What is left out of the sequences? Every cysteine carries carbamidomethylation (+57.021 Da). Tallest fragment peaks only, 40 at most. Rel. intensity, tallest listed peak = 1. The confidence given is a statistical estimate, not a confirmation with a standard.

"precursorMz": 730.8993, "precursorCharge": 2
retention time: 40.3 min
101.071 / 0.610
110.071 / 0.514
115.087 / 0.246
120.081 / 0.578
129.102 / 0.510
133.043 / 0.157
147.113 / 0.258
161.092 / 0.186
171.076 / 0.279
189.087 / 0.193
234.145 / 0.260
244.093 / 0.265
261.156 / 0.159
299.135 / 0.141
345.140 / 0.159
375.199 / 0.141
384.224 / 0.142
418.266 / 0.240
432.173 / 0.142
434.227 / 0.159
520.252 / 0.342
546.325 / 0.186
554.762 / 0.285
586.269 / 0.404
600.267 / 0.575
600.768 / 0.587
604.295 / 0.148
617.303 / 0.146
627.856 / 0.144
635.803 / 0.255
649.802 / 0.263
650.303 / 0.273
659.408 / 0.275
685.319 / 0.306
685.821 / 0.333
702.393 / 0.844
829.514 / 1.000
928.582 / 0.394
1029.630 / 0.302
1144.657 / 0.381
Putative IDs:
1. STQDTVVALQALSK, 0.99
Mods: none
Chemical formula: C62H109N17O23
Calculated mass: 1459.7882 Da
Mass error: -2.9 ppm
Intensity explained: 45%
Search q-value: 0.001
Protein: Pregnancy zone protein (Pzp, Q61838)
Protein's organism: Mus musculus
Observed mass: 1459.784 Da
Residues whose order the peaks leave open: S1-T2, V7-A8, A11-L12
Identified fragments:
101.071 / 0.610 <Q immonium>
110.071 / 0.514 <?>
115.087 / 0.246 <?>
120.081 / 0.578 <?>
129.102 / 0.510 <y1-H2O+>
133.043 / 0.157 <?>
147.113 / 0.258 <y1+>
161.092 / 0.186 <a2+>
171.076 / 0.279 <b2-H2O+>
189.087 / 0.193 <b2+>
234.145 / 0.260 <y2+>
244.093 / 0.265 <?>
261.156 / 0.159 <?>
299.135 / 0.141 <b3-H2O+>
345.140 / 0.159 <int TQD>
375.199 / 0.141 <?>
384.224 / 0.142 <int ALQA>
418.266 / 0.240 <y4+>
432.173 / 0.142 <b4+>
434.227 / 0.159 <?>
520.252 / 0.342 <?>
546.325 / 0.186 <y5+>
554.762 / 0.285 <?>
586.269 / 0.404 <?>
600.267 / 0.575 <?>
600.768 / 0.587 <?>
604.295 / 0.148 <?>
617.303 / 0.146 <?>
627.856 / 0.144 <y12-H2O++>
635.803 / 0.255 <?>
649.802 / 0.263 <?>
650.303 / 0.273 <?>
659.408 / 0.275 <y6+>
685.319 / 0.306 <?>
685.821 / 0.333 <?>
702.393 / 0.844 <?>
829.514 / 1.000 <y8+>
928.582 / 0.394 <y9+>
1029.630 / 0.302 <y10+>
1144.657 / 0.381 <y11+>

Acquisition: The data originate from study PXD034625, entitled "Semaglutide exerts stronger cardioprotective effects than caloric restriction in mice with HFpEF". organism=Mus musculus. Recorded for this sample: material: blood plasma. Enzyme used for proteolysis: trypsin. Fragmentation: HCD.